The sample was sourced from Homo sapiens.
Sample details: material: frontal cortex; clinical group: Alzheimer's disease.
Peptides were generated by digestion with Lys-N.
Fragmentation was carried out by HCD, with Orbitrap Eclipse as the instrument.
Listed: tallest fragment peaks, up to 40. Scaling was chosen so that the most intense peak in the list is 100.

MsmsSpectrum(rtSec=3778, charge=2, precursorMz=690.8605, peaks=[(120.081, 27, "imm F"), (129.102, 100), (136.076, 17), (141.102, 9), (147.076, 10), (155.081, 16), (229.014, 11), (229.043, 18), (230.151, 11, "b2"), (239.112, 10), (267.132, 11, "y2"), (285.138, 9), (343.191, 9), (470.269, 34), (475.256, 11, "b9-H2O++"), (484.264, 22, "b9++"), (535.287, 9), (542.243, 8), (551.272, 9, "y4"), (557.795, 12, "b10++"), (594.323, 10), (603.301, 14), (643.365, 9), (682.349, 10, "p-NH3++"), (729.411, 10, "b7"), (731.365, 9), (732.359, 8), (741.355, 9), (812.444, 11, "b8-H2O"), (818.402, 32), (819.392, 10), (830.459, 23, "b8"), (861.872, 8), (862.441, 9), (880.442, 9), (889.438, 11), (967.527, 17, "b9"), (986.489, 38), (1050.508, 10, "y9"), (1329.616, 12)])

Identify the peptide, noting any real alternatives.
KTTGIVETHFTF (confident)

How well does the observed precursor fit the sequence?
Taking 690.8615 as the calculated m/z, the error equals -1.5 ppm.